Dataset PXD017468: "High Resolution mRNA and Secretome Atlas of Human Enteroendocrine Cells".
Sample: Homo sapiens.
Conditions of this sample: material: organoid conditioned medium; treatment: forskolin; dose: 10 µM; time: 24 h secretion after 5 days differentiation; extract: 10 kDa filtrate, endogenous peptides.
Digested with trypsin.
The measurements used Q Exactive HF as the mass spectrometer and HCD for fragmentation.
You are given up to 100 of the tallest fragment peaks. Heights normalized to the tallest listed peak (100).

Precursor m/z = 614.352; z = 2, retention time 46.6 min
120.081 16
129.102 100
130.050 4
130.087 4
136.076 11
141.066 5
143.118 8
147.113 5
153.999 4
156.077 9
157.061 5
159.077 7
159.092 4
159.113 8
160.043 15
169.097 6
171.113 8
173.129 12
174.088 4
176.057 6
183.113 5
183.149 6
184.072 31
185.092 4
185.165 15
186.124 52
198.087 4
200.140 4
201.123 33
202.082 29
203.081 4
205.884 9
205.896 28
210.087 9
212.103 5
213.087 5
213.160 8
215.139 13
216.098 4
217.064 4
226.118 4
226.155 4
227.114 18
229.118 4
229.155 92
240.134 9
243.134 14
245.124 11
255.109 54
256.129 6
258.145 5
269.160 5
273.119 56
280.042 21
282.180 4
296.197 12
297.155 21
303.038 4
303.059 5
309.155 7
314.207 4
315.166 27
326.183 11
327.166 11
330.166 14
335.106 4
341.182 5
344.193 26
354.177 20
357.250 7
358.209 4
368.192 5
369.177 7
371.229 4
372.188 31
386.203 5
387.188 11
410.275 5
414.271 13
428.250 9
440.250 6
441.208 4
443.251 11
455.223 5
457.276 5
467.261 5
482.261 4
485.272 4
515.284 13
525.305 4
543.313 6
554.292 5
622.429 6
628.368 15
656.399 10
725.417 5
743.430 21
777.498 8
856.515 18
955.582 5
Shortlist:
1. GGSAVISLEGKPL, 0.99
Mods: none | Elemental formula: C54H94N14O18 | Calculated monoisotopic mass: 1226.6871 Da | Intensity explained: 48% | Backbone bonds with an ion: 9 of 12 | Protein: Cofilin-1 (CFL1, P23528) | Organism: Homo sapiens | Cleavage: one end was not made by the enzyme
What each peak is:
174.088 a3
184.072 b3-H2O
198.087 int GSA-H2O
202.082 b3
216.098 int GSA
229.155 y2
240.134 int SAV-H2O
245.124 a4
255.109 b4-H2O
258.145 int SAV
273.119 b4
296.197 int ISL-H2O
297.155 int EGK-H2O
314.207 int ISL
315.166 int EGK
330.166 int SLE
344.193 a5
354.177 b5-H2O
357.250 y3
371.229 int SAVI
372.188 b5
387.188 int SLEG
414.271 y4
428.250 int LEGK
443.251 int ISLE
457.276 a6
467.261 b6-H2O
485.272 b6
525.305 y5-H2O
543.313 y5
554.292 b7-H2O
656.399 y6
725.417 y7-H2O
743.430 y7
856.515 y8
955.582 y9